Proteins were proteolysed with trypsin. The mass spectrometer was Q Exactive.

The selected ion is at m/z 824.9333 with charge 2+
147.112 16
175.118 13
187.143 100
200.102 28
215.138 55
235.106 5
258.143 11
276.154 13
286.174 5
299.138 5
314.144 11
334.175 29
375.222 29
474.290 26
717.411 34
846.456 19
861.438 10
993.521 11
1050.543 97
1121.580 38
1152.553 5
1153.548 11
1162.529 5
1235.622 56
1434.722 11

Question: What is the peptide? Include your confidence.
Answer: TIAQNAGFEGSVVVEK
How sure: 99%

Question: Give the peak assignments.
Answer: 187.143 [a2]; 1050.543 [y10]; 1235.622 [y12]; 215.138 [b2]; 1121.580 [y11]; 717.411 [y7]; 375.222 [y3]; 200.102 [int. AQ]; 474.290 [y4]; 846.456 [y8]; 147.112 [y1]; 276.154 [y2]; 993.521 [y9]; 1434.722 [y14]; 314.144 [int. AQN]; 258.143 [y2-18]; 286.174 [b3]

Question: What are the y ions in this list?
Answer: y1, y2, y3, y4, y7, y8, y9, y10, y11, y12 and y14.

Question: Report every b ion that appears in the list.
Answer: b2 and b3.